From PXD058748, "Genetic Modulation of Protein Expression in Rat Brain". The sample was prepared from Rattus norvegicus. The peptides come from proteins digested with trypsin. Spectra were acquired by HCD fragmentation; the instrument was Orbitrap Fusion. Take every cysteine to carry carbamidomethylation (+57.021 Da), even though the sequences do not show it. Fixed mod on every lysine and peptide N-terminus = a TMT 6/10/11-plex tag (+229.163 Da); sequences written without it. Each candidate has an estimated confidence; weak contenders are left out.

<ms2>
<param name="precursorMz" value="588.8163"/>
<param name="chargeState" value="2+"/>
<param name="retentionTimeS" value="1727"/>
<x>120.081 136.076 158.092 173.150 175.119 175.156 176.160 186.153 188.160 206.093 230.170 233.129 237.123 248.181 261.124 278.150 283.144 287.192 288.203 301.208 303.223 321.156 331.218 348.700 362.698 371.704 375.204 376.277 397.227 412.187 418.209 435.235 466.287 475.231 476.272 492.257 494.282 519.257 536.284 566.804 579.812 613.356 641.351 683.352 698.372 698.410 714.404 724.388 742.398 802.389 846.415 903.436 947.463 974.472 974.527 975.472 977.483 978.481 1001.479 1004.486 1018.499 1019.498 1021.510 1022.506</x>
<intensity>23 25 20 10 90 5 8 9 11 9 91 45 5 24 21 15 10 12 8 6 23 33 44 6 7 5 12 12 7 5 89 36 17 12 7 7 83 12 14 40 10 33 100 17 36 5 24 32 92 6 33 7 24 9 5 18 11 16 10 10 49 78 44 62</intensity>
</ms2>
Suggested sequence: TYFTPYR
Certainty: 99%
PTMs: only the fixed ones | Formula: C54[13C]4H82N11[15N]O14 | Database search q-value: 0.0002 | Source protein: Ly-6/neurotoxin-like protein 1 (Lynx1, D4A6F2) | Location: 132-138
Assignments: imm(F) (120.08) | imm(Y) (136.08) | y1-NH3 (158.09) | y1 (175.12) | cleaved tag (230.17) | PY-CO internal (233.13) | PY internal (261.12) | a1 (303.22) | y2-NH3 (321.16) | b1 (331.22) | YFT internal (412.19) | y3-NH3 (418.21) | y3 (435.24) | a2 (466.29) | b2-H2O (476.27) | b2 (494.28) | y4-NH3 (519.26) | y4 (536.28) | parent-H2O++ (579.81) | a3 (613.36) | b3 (641.35) | y5 (683.35) | a4 (714.40) | b4-H2O (724.39) | b4 (742.40) | y6 (846.42)